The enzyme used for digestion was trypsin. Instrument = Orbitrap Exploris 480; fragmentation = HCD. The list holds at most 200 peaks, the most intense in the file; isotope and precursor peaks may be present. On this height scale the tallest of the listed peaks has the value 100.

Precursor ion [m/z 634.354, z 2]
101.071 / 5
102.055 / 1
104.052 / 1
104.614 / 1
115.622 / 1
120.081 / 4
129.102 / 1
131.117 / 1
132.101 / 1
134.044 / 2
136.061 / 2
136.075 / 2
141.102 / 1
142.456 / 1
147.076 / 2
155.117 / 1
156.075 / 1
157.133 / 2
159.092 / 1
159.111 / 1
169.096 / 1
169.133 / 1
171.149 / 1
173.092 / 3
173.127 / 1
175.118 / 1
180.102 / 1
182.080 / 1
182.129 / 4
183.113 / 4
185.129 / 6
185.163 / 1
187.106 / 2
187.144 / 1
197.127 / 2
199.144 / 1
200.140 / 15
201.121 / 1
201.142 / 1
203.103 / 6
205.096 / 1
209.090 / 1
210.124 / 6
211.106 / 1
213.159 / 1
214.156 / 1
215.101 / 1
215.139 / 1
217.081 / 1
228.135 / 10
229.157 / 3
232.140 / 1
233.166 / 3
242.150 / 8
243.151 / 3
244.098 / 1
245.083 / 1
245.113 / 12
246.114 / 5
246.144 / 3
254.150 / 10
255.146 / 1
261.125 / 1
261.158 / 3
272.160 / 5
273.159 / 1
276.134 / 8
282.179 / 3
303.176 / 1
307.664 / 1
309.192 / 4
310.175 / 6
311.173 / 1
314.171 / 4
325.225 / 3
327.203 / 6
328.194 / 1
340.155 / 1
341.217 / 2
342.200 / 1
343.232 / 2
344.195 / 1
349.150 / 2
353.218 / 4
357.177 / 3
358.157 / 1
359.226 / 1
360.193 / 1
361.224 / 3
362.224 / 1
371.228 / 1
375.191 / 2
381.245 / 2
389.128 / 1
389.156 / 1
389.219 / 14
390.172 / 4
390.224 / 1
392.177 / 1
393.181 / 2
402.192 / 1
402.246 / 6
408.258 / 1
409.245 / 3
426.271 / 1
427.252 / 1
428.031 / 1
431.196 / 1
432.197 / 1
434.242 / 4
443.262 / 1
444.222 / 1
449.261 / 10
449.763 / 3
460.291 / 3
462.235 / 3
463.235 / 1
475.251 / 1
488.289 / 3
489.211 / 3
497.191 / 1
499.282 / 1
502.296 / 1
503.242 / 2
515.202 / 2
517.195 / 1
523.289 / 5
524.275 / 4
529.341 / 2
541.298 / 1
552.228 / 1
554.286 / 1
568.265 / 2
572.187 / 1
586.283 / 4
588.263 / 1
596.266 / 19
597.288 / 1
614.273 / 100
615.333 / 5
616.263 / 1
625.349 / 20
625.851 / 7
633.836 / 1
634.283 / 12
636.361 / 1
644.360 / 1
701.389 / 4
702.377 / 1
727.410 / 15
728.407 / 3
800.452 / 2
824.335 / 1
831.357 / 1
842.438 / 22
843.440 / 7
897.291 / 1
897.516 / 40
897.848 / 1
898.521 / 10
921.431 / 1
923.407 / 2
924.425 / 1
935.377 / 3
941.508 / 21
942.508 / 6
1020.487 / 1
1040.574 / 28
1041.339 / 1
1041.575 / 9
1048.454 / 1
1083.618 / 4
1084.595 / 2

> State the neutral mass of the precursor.
First m/z − 1.00728, then × 2: 1266.693 Da.

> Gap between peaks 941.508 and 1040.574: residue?
The two peaks differ by 99.066; this matches valine (V), residue mass 99.068.

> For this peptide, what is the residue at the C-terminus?
Arginine, written R.

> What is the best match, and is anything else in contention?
{"QVVVDIPDVAGR": "99%"}

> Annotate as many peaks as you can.
y10 1040.574, y8 842.438, y9 941.508, precursor-H2O^2+ 625.349, a2 200.140, y7 727.410, b2 228.135, y10 isotope 1041.575, y8 isotope 843.440, precursor-H2O^2+ isotope 625.851, b3 327.203, y9 isotope 942.508, b3-NH3 310.175, b2-H2O 210.124, y4 402.246, a1 101.071, b5-H2O 523.289, internal-VVD 314.171, b5-NH3 524.275, b3-H2O 309.192, y7 isotope 728.407, b4-NH3 409.245, y3 303.176, b4-H2O 408.258, b2-NH3 211.106, b5 541.298, y2 232.140, y1 175.118, y6^2+ 307.664, internal-VVDI 427.252, b4 426.271, a2 isotope 201.142